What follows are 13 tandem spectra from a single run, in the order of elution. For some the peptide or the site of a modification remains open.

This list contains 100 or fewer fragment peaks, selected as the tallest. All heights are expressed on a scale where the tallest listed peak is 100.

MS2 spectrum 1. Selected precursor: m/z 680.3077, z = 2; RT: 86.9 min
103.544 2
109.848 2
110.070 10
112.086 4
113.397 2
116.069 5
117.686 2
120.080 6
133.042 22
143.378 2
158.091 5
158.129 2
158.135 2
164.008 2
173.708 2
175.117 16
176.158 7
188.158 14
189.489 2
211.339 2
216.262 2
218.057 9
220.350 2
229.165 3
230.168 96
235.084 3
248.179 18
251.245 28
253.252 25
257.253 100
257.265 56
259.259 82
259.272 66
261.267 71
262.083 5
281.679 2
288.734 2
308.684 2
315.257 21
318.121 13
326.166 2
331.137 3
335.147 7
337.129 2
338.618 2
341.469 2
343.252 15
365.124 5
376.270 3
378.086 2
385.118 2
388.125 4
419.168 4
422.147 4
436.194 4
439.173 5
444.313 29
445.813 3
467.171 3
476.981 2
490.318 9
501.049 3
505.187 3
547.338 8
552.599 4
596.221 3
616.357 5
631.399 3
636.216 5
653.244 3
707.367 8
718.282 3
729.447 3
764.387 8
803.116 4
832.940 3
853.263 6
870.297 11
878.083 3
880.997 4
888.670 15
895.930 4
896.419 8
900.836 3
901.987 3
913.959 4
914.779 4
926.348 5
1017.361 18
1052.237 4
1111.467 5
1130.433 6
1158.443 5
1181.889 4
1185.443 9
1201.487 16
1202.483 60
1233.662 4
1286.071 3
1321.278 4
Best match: [TMT6plex]-IFGC[Carbamidomethyl]GC[Carbamidomethyl]TC[Carbamidomethyl]R
Certainty: 99%
Elemental formula: C52[13C]4H91N16[15N]O16S3
Calculated monoisotopic mass: 1358.6096 Da
Intensity explained: 26%
Peaks accounted for: 175.117 y_1, 335.147 y_2, 436.194 y_3, 596.221 y_4, 653.244 y_5, 870.297 y_7, 1017.361 y_8, 343.252 b_1, 490.318 b_2, 547.338 b_3, 707.367 b_4, 764.387 b_5, 158.091 y_1-NH3, 318.121 y_2-NH3, 419.168 y_3-NH3, 636.216 y_5-NH3, 853.263 y_7-NH3, 315.257 a_1, 112.086 immonium R-NH3, 120.080 immonium F, 133.042 immonium C(cam), 230.168 whole tag

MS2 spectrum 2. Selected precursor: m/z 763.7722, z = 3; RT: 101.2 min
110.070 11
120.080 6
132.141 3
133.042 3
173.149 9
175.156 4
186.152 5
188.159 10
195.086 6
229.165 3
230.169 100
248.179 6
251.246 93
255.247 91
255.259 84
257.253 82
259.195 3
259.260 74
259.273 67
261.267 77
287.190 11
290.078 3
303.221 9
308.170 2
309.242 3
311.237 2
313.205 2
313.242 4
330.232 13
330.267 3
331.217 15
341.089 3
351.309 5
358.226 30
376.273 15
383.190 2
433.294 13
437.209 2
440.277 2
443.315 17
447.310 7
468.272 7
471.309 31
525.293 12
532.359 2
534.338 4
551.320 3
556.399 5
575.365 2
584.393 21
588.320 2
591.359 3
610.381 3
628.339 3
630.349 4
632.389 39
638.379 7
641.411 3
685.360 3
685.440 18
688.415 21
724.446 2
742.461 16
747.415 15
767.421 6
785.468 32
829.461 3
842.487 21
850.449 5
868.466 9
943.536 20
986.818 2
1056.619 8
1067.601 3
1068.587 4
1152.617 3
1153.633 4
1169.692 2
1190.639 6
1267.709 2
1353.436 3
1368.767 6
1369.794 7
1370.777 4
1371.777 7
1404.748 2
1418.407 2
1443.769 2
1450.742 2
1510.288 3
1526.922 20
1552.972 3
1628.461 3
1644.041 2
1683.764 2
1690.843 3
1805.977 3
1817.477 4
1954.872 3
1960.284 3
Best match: [TMT6plex]-THGIETIFGK[TMT6plex]N[Deamidated]GQAK[TMT6plex]
Certainty: 90%
Elemental formula: C94[13C]12H172N23[15N]3O29
Calculated monoisotopic mass: 2288.3097 Da
Intensity explained: 20%
Peaks accounted for: 376.273 y_1, 447.310 y_2, 575.365 y_3, 632.389 y_4, 747.415 y_5, 331.217 b_1, 468.272 b_2, 525.293 b_3, 638.379 b_4, 767.421 b_5, 868.466 b_6, 829.461 b_11^2, 850.449 b_6-H2O, 303.221 a_1, 440.277 a_2, 610.381 a_4, 110.070 immonium H, 120.080 immonium F, 230.169 whole tag

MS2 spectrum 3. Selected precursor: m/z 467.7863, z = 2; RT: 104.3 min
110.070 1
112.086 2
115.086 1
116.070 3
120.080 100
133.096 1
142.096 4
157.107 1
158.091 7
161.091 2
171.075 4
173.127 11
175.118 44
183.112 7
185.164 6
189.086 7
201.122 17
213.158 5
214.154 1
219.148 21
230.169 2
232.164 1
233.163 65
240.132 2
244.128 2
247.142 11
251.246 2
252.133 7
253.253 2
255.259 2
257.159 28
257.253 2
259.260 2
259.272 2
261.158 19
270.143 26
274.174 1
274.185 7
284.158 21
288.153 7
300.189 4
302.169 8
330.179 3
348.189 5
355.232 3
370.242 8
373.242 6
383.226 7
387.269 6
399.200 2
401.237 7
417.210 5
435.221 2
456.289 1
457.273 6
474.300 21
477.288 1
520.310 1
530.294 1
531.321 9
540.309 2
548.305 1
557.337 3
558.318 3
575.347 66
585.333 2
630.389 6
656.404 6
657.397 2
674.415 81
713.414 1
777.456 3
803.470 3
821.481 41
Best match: IFVTSLVR
Certainty: 99%
Elemental formula: C44H75N11O11
Calculated monoisotopic mass: 933.5648 Da
Intensity explained: 89%
Peaks accounted for: 175.118 y_1, 274.185 y_2, 387.269 y_3, 474.300 y_4, 575.347 y_5, 674.415 y_6, 821.481 y_7, 261.158 b_2, 548.305 b_5, 157.107 y_1-H2O, 158.091 y_1-NH3, 257.159 y_2-NH3, 370.242 y_3-NH3, 456.289 y_4-H2O, 457.273 y_4-NH3, 557.337 y_5-H2O, 558.318 y_5-NH3, 656.404 y_6-H2O, 803.470 y_7-H2O, 530.294 b_5-H2O, 233.163 a_2, 520.310 a_5, 161.091 internal-TS-CO, 171.075 internal-TS-H2O, 173.127 internal-VT-CO, 183.112 internal-VT-H2O, 185.164 internal-LV-CO, 189.086 internal-TS, 201.122 internal-VT, 213.158 internal-LV, 219.148 internal-FV-CO, 247.142 internal-FV, 270.143 internal-VTS-H2O, 284.158 internal-TSL-H2O, 288.153 internal-VTS, 300.189 internal-SLV, 302.169 internal-TSL, 330.179 internal-FVT-H2O, 348.189 internal-FVT, 401.237 internal-VTSL, 435.221 internal-FVTS, 112.086 immonium R-NH3, 120.080 immonium F

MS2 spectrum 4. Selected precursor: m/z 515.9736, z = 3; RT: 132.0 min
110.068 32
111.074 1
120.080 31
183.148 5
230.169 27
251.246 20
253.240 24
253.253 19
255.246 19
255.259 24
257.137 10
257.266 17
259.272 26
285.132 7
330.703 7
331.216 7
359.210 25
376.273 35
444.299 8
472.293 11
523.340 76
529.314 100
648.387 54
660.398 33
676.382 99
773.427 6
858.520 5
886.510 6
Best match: [TMT6plex]-EIGFPIHFK[TMT6plex]
Certainty: 99%
Elemental formula: C70[13C]8H118N14[15N]2O16
Calculated monoisotopic mass: 1544.9121 Da
Intensity explained: 79%
Peaks accounted for: 376.273 y_1, 523.340 y_2, 660.398 y_3, 330.703 y_3^2, 359.210 b_1, 472.293 b_2, 529.314 b_3, 676.382 b_4, 773.427 b_5, 886.510 b_6, 331.216 a_1, 444.299 a_2, 648.387 a_4, 858.520 a_6, 257.137 internal-HF-CO, 285.132 internal-HF, 110.068 immonium H, 120.080 immonium F, 230.169 whole tag

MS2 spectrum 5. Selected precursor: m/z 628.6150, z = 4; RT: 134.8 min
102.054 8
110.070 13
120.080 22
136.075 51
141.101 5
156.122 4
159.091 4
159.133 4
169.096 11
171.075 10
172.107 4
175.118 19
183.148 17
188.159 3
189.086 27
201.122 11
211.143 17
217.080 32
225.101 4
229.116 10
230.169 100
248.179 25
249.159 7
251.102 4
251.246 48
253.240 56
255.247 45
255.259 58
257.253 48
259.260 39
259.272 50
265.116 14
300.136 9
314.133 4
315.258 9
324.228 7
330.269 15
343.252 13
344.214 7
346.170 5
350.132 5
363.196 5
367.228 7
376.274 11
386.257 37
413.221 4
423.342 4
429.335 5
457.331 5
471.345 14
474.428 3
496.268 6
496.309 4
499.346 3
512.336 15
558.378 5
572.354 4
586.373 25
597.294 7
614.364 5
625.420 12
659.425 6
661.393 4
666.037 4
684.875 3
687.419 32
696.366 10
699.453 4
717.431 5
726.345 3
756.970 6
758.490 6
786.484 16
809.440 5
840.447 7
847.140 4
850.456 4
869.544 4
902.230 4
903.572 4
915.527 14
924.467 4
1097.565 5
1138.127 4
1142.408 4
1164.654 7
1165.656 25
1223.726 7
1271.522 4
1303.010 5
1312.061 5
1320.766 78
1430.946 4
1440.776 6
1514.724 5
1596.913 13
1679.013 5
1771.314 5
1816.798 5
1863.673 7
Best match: TDIK[TMT6plex]VEYLPGK[TMT6plex]IVSFTSR
Certainty: 99%
Elemental formula: C110[13C]8H193N25[15N]2O32
Calculated monoisotopic mass: 2510.4514 Da
Intensity explained: 39%
Peaks accounted for: 175.118 y_1, 363.196 y_3, 597.294 y_5, 696.366 y_6, 809.440 y_7, 1223.726 y_9, 1320.766 y_10, 717.431 y_11^2, 1596.913 y_12, 217.080 b_2, 687.419 b_4, 344.214 b_4^2, 786.484 b_5, 915.527 b_6, 346.170 y_3-NH3, 189.086 a_2, 659.425 a_4, 758.490 a_5, 512.336 internal-PGK[TMT6plex], 586.373 internal-DIK[TMT6plex], 625.420 internal-LPGK[TMT6plex], 699.453 internal-IK[TMT6plex]VE, 102.054 immonium E, 120.080 immonium F, 136.075 immonium Y, 230.169 whole tag

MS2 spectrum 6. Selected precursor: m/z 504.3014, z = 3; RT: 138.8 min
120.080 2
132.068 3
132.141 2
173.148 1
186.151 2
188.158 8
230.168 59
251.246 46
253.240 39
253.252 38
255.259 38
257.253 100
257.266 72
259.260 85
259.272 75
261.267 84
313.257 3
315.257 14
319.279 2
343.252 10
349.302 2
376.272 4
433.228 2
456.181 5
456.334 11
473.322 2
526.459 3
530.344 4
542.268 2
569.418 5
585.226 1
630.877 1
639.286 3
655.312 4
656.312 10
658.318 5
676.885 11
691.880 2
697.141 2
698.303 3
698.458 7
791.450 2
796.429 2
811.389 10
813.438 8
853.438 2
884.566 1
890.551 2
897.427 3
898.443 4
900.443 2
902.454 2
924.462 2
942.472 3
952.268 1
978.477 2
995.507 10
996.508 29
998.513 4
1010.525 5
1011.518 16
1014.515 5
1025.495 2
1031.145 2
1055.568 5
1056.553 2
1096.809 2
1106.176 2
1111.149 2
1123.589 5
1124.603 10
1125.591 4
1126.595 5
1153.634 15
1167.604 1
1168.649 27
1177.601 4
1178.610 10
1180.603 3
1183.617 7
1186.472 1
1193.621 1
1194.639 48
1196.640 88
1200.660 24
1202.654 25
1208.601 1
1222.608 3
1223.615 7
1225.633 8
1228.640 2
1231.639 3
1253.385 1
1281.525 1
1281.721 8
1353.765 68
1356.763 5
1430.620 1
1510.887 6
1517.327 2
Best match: [TMT6plex]-ILIENFGPK[TMT6plex] with a sodium ion in place of a proton (+21.982 Da) (unlocalised)
Certainty: 40%
Peaks accounted for: 376.272 y_1, 473.322 y_2, 530.344 y_3, 791.450 y_5, 942.472 y_6, 1055.568 y_7, 1168.649 y_8, 343.252 b_1, 456.334 b_2, 569.418 b_3, 924.462 y_6-H2O, 315.257 a_1, 1510.887 parent, 120.080 immonium F, 230.168 whole tag

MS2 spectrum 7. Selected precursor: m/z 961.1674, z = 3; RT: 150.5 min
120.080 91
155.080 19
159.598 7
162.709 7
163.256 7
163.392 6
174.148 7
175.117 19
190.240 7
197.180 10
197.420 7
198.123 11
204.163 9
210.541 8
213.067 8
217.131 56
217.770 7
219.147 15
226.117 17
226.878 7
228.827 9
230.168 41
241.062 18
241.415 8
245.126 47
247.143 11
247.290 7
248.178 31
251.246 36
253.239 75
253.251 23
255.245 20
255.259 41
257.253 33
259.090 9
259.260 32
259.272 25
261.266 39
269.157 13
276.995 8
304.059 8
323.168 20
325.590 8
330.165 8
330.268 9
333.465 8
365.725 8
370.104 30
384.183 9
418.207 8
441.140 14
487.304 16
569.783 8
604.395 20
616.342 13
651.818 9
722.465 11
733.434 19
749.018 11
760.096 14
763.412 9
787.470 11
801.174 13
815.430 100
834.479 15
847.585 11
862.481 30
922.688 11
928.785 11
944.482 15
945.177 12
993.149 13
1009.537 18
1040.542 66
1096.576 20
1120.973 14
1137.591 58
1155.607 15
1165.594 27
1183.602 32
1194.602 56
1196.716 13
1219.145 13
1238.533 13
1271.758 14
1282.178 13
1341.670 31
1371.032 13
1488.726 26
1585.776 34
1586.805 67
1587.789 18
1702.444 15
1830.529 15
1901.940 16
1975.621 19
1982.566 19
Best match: FVK[TMT6plex]EEFSSIPFFGPPQPGQTGSIR
Certainty: 99%
Elemental formula: C132[13C]4H202N31[15N]O37
Calculated monoisotopic mass: 2880.5013 Da
Intensity explained: 40%
Peaks accounted for: 175.117 y_1, 815.430 y_8, 1040.542 y_10, 1137.591 y_11, 1194.602 y_12, 1341.670 y_13, 1488.726 y_14, 1585.776 y_15, 247.143 b_2, 604.395 b_3, 733.434 b_4, 862.481 b_5, 1009.537 b_6, 1096.576 b_7, 1183.602 b_8, 1165.594 b_8-H2O, 219.147 a_2, 834.479 a_5, 1155.607 a_8, 323.168 internal-PPQ, 384.183 internal-PGQT, 616.342 internal-K[TMT6plex]EE, 763.412 internal-K[TMT6plex]EEF, 120.080 immonium F, 230.168 whole tag

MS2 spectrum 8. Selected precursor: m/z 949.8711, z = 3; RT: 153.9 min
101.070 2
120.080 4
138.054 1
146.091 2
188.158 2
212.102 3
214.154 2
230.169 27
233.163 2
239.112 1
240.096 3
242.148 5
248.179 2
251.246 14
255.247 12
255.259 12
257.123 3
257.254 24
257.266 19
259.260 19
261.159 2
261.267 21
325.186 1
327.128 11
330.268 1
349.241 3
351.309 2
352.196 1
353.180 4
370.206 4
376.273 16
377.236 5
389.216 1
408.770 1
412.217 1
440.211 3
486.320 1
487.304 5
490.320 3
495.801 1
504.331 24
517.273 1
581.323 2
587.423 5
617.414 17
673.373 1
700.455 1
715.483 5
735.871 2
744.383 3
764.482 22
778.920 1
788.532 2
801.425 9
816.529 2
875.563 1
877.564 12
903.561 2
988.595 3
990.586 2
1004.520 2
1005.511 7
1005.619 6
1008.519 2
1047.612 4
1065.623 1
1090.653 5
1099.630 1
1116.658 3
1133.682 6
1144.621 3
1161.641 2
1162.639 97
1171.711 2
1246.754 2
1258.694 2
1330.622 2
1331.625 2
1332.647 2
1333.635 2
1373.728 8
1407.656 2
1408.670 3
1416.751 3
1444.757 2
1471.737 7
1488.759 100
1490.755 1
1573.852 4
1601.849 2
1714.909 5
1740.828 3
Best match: [TMT6plex]-K[TMT6plex]QTSSGDPNDLIQQLFIQK[TMT6plex]
Certainty: 99%
Elemental formula: C118[13C]12H214N29[15N]3O38
Calculated monoisotopic mass: 2846.6110 Da
Intensity explained: 68%
Peaks accounted for: 376.273 y_1, 504.331 y_2, 617.414 y_3, 764.482 y_4, 877.564 y_5, 1005.619 y_6, 1133.682 y_7, 1246.754 y_8, 587.423 b_1, 715.483 b_2, 816.529 b_3, 408.770 b_3^2, 903.561 b_4, 990.586 b_5, 495.801 b_5^2, 1047.612 b_6, 1162.639 b_7, 1373.728 b_9, 1488.759 b_10, 1601.849 b_11, 801.425 b_11^2, 486.320 y_2-H2O, 487.304 y_2-NH3, 988.595 y_6-NH3, 1116.658 y_7-NH3, 349.241 b_2-H2O^2, 1144.621 b_7-H2O, 1471.737 b_10-NH3, 735.871 b_10-H2O^2, 788.532 a_3, 875.563 a_4, 1573.852 a_11, 212.102 internal-PN, 214.154 internal-IQ-CO, 233.163 internal-LF-CO, 242.148 internal-IQ, 257.123 internal-QQ, 261.159 internal-LF, 327.128 internal-DPN, 370.206 internal-IQQ, 389.216 internal-QLF, 440.211 internal-PNDL, 517.273 internal-QQLF, 101.070 immonium Q, 120.080 immonium F, 230.169 whole tag

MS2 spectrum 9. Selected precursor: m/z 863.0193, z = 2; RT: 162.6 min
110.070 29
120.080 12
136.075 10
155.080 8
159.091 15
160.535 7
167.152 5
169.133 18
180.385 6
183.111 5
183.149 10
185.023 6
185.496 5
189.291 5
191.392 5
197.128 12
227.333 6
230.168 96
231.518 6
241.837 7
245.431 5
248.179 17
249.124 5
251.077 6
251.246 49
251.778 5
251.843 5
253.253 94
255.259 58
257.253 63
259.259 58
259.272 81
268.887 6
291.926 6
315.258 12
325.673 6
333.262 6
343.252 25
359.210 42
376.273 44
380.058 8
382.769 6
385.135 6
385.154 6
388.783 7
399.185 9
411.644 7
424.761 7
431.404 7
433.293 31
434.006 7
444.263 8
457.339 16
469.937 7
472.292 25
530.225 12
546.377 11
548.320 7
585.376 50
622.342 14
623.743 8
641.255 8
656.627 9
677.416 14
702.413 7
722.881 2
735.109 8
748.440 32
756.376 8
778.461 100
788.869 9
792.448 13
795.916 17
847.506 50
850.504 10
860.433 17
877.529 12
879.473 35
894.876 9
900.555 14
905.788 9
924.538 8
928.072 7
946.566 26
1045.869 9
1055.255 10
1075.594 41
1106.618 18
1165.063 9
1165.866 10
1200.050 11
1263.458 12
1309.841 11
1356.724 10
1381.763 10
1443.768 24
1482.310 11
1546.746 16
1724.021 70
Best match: [TMT6plex]-ELLYVVPFSAK[TMT6plex] as its M+1 isotope
Certainty: 99%
Elemental formula: C78[13C]8H136N14[15N]2O20
Calculated monoisotopic mass: 1723.0326 Da
Intensity explained: 31%
Peaks accounted for: 376.273 y_1, 778.461 y_5, 877.529 y_6, 359.210 b_1, 472.292 b_2, 585.376 b_3, 748.440 b_4, 847.506 b_5, 946.566 b_6, 1724.021 parent, 120.080 immonium F, 136.075 immonium Y, 230.168 whole tag

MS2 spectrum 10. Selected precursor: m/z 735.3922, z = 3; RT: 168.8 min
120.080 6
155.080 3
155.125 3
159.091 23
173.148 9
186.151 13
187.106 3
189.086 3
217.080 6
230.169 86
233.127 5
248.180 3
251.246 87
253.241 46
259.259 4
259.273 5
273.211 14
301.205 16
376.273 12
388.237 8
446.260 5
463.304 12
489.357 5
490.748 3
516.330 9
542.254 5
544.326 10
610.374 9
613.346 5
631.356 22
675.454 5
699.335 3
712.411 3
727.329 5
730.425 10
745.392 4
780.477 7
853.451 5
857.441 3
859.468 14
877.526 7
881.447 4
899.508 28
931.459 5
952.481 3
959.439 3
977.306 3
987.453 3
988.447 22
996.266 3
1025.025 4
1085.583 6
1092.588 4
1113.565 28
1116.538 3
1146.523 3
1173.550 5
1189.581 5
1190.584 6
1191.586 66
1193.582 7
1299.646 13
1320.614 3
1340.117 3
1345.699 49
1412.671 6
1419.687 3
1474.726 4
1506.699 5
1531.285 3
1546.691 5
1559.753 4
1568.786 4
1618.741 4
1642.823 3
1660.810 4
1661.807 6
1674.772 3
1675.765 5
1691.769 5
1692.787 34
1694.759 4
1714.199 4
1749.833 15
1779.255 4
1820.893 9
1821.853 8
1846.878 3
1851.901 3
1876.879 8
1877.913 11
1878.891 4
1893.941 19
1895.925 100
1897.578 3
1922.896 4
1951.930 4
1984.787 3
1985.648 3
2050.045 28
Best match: none found

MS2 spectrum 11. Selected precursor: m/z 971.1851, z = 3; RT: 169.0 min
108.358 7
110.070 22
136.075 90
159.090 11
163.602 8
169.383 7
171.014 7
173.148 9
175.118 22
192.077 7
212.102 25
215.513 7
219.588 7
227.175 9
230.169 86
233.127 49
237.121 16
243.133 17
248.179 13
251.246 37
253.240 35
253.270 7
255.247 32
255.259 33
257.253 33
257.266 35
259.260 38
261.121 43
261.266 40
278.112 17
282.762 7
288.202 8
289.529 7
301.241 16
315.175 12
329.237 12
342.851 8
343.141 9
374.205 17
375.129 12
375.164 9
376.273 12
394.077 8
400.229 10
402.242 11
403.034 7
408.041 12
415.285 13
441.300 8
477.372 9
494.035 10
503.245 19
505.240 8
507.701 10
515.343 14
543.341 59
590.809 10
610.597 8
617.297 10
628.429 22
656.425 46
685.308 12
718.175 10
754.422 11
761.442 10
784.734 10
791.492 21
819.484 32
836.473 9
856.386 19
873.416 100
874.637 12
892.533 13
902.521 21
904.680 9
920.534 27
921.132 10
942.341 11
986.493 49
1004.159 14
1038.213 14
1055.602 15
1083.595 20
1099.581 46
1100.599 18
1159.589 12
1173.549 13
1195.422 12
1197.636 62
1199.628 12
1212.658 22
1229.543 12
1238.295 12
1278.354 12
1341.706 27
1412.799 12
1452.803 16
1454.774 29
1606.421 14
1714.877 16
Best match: K[TMT6plex]GQLYTYNPYIEIIIPNMENIR
Certainty: 99%
Elemental formula: C131[13C]4H212N31[15N]O37S
Calculated monoisotopic mass: 2910.5516 Da
Intensity explained: 48%
Peaks accounted for: 175.118 y_1, 288.202 y_2, 402.242 y_3, 873.416 y_7, 986.493 y_8, 1099.581 y_9, 1212.658 y_10, 1341.706 y_11, 1454.774 y_12, 415.285 b_2, 543.341 b_3, 656.425 b_4, 819.484 b_5, 920.534 b_6, 1083.595 b_7, 1197.636 b_8, 856.386 y_7-NH3, 902.521 b_6-H2O, 590.809 b_8-NH3^2, 515.343 a_3, 628.429 a_4, 791.492 a_5, 892.533 a_6, 1055.602 a_7, 343.141 internal-PNM, 374.205 internal-PYI, 375.129 internal-NME, 375.164 internal-YNP, 503.245 internal-PYIE, 136.075 immonium Y, 230.169 whole tag

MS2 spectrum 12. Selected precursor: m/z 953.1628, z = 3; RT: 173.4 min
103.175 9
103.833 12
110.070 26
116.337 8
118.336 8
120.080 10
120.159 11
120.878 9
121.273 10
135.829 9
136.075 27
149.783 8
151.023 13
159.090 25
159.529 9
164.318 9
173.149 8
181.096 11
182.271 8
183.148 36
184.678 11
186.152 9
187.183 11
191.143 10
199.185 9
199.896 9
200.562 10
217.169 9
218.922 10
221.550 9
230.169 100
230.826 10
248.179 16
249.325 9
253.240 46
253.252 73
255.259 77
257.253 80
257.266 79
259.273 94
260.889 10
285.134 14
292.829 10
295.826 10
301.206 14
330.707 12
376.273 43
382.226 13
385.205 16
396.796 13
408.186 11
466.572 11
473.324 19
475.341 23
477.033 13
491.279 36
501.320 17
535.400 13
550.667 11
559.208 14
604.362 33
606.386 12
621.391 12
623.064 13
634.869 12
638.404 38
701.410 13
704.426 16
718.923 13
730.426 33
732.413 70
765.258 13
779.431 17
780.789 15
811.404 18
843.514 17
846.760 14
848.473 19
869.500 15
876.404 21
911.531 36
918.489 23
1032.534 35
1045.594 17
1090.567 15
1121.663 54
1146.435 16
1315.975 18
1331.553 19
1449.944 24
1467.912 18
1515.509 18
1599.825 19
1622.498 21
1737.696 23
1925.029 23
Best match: [TMT6plex]-FNLQWNTPNN[Deamidated]GGYPISSVYVK[TMT6plex]
Certainty: 75%
Competing matches: [TMT6plex]-FNLQWNTPN[Deamidated]NGGYPISSVYVK[TMT6plex] (confidence 15%)
Peaks accounted for (best match): 376.273 y_1, 475.341 y_2, 638.404 y_3, 911.531 y_6, 1121.663 y_8, 491.279 b_2, 604.362 b_3, 732.413 b_4, 918.489 b_5, 1032.534 b_6, 704.426 a_4, 385.205 internal-PISS, 120.080 immonium F, 136.075 immonium Y, 159.090 immonium W, 230.169 whole tag

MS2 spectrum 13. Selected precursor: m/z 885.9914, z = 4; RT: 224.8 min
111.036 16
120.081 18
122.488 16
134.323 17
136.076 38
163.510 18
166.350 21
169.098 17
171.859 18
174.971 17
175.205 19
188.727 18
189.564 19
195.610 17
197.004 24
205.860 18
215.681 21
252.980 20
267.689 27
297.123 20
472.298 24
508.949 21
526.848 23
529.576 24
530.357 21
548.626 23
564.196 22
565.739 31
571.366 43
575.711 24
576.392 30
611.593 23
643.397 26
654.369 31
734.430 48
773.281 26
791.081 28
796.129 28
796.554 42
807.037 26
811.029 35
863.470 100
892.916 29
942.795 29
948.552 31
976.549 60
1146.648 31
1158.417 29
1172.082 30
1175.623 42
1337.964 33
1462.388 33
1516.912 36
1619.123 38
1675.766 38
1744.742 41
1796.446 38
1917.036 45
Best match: [TMT6plex]-ELVYELIGVYPAQNFFVVNPATGDVSLK[TMT6plex]
Certainty: 90%
Elemental formula: C161[13C]8H260N34[15N]2O46
Calculated monoisotopic mass: 3539.9322 Da
Intensity explained: 25%
Peaks accounted for: 576.392 y_3, 948.552 y_7, 472.298 b_2, 571.366 b_3, 734.430 b_4, 863.470 b_5, 976.549 b_6, 1146.648 b_8, 120.081 immonium F, 136.076 immonium Y

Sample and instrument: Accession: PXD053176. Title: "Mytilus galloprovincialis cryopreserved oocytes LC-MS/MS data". The sample was obtained from Mytilus galloprovincialis. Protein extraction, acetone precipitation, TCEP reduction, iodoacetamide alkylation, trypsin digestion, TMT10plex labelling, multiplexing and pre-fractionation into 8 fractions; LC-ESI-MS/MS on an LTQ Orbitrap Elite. Conditions of this sample: material: oocytes; multiplexed conditions: seawater control, DMSO 1.5 M, ethylene glycol 1.5 M, each cryoprotectant with flash freezing or monitored slow freezing; fraction: 7. Digestion of the proteins employed trypsin. The data come from LTQ Orbitrap Elite.